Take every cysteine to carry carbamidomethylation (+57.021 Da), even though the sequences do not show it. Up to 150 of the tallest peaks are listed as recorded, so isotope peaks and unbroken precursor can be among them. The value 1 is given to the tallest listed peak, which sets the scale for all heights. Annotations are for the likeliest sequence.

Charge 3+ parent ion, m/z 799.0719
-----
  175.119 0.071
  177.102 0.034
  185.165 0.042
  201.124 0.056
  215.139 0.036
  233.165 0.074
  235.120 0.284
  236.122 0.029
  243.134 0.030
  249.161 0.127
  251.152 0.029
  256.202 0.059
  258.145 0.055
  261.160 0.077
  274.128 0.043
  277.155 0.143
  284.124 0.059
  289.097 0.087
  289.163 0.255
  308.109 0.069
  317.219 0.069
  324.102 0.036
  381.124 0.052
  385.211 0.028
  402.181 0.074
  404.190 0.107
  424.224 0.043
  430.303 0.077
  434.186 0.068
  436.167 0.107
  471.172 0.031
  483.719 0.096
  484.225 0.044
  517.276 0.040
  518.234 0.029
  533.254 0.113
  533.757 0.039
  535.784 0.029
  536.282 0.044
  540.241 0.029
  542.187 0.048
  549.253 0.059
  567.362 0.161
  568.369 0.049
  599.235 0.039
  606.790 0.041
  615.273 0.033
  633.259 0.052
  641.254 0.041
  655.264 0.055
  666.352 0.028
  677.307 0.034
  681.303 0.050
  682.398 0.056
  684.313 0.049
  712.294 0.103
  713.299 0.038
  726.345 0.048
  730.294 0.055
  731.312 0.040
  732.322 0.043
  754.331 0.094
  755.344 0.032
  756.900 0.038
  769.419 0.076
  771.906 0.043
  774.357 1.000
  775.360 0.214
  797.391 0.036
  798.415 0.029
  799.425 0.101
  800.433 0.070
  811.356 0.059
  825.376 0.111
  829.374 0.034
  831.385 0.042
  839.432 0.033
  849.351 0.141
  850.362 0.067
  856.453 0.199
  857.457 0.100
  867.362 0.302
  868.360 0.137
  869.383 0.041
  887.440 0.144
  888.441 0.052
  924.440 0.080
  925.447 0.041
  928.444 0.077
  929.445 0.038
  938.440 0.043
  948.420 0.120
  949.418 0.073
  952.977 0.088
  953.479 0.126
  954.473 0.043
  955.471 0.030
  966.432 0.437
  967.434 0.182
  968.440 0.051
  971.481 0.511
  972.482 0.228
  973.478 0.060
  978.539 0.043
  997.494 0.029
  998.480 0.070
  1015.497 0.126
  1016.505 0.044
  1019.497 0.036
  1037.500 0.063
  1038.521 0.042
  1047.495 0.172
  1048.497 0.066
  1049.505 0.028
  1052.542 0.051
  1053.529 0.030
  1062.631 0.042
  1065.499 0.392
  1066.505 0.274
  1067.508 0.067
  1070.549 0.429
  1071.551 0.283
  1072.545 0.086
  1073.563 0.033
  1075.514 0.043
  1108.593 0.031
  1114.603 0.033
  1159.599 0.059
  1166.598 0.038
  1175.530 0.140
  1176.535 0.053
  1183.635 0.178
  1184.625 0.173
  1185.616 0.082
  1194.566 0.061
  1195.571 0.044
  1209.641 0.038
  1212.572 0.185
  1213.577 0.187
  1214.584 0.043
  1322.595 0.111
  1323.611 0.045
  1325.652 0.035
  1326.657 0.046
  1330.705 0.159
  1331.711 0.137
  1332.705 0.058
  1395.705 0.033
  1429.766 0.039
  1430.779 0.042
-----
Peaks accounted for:
233.165  int FL-CO
235.120  b2
236.122  b2 isotope
251.152  int HL
261.160  int FL
274.128  b3-H2O
284.124  int GPE
317.219  y3
385.211  y7 2+
430.303  y4
434.186  b8 2+
483.719  b9 2+
484.225  b9 2+ isotope
518.234  b5
533.254  b10 2+
533.757  b10 2+ isotope
567.362  y5
568.369  y5 isotope
606.790  b11 2+
681.303  b6
769.419  y7
839.432  y8-NH3
849.351  b8-H2O
850.362  b8-H2O isotope
856.453  y8
857.457  y8 isotope
867.362  b8
868.360  b8 isotope
938.440  a9
948.420  b9-H2O
949.418  b9-H2O isotope
953.479  y9-H2O
966.432  b9
967.434  b9 isotope
968.440  b9 2nd isotope
971.481  y9
972.482  y9 isotope
973.478  y9 2nd isotope
1037.500  a10
1047.495  b10-H2O
1048.497  b10-H2O isotope
1049.505  b10-H2O 2nd isotope
1052.542  y19 2+
1053.529  y10-NH3
1065.499  b10
1066.505  b10 isotope
1067.508  b10 2nd isotope
1070.549  y10
1071.551  y10 isotope
1072.545  y10 2nd isotope
1166.598  y11-NH3
1183.635  y11
1194.566  b11-H2O
1195.571  b11-H2O isotope
1212.572  b11
1213.577  b11 isotope
1214.584  b11 2nd isotope
1325.652  b12
1326.657  b12 isotope
1330.705  y12
1331.711  y12 isotope
1332.705  y12 2nd isotope
1429.766  y13
1430.779  y13 isotope
Top candidate: HPGPEYADVVFLVDSSDHLGIK
How sure: 99%
Also possible: nothing close
Chemical formula: C109H163N27O34
Calculated monoisotopic mass: 2394.1856 Da
Mass error: +3.5 ppm
Explained intensity: 54%
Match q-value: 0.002
Specificity: one end was not made by the enzyme

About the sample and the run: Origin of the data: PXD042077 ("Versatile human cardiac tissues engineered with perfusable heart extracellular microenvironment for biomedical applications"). Origin (species): Sus scrofa domesticus. The sample: material: decellularized heart extracellular matrix hydrogel. Enzyme used for proteolysis: trypsin. Run on Q Exactive HF, fragmented with HCD.